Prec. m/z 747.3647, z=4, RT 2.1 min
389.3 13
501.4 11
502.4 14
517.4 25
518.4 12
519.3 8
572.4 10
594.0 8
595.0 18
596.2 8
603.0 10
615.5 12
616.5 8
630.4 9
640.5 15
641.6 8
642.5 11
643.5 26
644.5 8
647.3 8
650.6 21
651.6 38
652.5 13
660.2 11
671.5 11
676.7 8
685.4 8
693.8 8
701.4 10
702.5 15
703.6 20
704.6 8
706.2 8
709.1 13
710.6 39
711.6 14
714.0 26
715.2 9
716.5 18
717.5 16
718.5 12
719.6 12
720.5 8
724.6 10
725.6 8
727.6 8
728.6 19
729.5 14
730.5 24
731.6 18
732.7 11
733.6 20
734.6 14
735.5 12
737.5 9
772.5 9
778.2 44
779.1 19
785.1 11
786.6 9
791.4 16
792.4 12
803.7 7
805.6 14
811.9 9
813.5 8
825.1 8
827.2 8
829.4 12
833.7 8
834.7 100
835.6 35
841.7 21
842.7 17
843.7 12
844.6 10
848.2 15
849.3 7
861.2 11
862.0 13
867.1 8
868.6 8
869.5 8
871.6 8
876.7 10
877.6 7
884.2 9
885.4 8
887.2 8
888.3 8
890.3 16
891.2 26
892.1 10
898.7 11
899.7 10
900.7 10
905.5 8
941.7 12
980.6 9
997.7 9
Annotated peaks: 389.3 y3 +VDR | 502.4 y4 +I | 615.5 y5 +I | 730.5 y6 +D | 980.6 y8 +HL | 778.2 y14 2+ | 834.7 y15 2+ +I | 891.2 y16 2+ +I | 941.7 y17 2+ +T | 647.3 b5
Candidate: VW(ox)TDEESNQTIIAGM(ox)GELHLDIIVDR (65%)

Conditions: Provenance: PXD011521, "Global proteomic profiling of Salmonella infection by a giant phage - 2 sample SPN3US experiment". The proteins were cleaved with trypsin. Recorded on LTQ Orbitrap Velos. MS2 resolution: low (0.5 m/z tolerance).